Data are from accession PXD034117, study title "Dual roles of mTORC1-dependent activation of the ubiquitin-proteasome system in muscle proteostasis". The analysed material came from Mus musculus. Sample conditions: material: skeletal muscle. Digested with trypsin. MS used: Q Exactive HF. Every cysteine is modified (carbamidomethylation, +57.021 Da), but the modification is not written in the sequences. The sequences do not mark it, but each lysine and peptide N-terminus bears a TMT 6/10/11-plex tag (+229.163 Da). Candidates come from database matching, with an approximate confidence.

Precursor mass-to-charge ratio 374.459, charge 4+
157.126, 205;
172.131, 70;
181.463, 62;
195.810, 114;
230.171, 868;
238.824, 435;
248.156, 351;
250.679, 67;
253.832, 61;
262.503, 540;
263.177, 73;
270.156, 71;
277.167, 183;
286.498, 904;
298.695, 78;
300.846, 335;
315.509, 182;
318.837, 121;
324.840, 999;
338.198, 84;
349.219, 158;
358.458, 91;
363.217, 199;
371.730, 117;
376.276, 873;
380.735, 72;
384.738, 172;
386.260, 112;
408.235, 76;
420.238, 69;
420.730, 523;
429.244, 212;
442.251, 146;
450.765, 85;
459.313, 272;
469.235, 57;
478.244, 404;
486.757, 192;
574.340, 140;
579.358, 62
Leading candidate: RRAEDDM[Oxidation]K (confidence 95%)
Mods: oxidation on M7; Formula: C55[13C]8H109N17[15N]2O20S; From protein: Troponin T, fast skeletal muscle (Tnnt3, Q9QZ47); Position in protein: 149-156; Observed mass: 1493.807 Da; Order taken from the database: R1-R2, A3-E4
Assignments:
* 376.276 = y1
* 181.463 = b2+++
* 371.730 = b4++
* 248.156 = b4+++
* 429.244 = b5++
* 286.498 = b5+++
* 486.757 = b6++
* 324.840 = b6+++
* 459.313 = y2-CH4SO
* 574.340 = y3-CH4SO
* 263.177 = b2-NH3++
* 298.695 = b3-NH3++
* 363.217 = b4-NH3++
* 420.238 = b5-H2O++
* 420.730 = b5-NH3++
* 478.244 = b6-NH3++
* 358.458 = precursor-CH4SO++++
* 230.171 = cleaved tag